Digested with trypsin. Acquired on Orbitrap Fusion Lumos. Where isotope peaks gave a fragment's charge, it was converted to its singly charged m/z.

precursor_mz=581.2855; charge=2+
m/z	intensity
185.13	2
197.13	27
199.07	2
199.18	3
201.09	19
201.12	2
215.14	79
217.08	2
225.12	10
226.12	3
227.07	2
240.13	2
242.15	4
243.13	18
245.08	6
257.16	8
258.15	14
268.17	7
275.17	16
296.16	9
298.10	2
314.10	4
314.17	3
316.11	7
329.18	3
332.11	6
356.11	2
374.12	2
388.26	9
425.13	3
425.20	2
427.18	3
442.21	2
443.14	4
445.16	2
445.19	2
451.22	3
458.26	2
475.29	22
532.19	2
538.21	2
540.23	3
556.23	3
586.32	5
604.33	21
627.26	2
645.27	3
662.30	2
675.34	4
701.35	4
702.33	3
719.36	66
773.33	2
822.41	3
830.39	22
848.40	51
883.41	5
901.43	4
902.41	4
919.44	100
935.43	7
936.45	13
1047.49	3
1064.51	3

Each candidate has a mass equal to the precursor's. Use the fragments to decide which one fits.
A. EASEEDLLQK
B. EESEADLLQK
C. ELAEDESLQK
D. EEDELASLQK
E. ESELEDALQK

Candidate C: ELAEDESLQK.

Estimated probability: 99%
Assigned peaks: 185.13: int(LA) | 199.07: int(ES-H2O) | 201.09: int(AE) | 201.12: int(SL) | 215.14: a2+ | 217.08: int(ES) | 225.12: b2-H2O+ | 227.07: int(ED-H2O) | 242.15: int(LQ) | 243.13: b2+ | 245.08: int(ED) | 257.16: y2-H2O+ | 258.15: y2-NH3+ | 275.17: y2+ | 296.16: b3-H2O+ | 298.10: int(AED-H2O) | 314.10: int(DES-H2O) | 314.17: b3+ | 316.11: int(AED) | 329.18: int(SLQ) | 332.11: int(DES) | 356.11: int(EDE-H2O) | 374.12: int(EDE) | 388.26: y3+ | 425.20: b4-H2O+ | 445.16: int(AEDE) | 445.19: int(DESL) | 451.22: y8-H2O++ | 458.26: y4-NH3+ | 475.29: y4+ | 540.23: b5-H2O+ | 586.32: y5-H2O+ | 604.33: y5+ | 701.35: y6-H2O+ | 702.33: y6-NH3+ | 719.36: y6+ | 830.39: y7-H2O+ | 848.40: y7+ | 901.43: y8-H2O+ | 902.41: y8-NH3+ | 919.44: y8+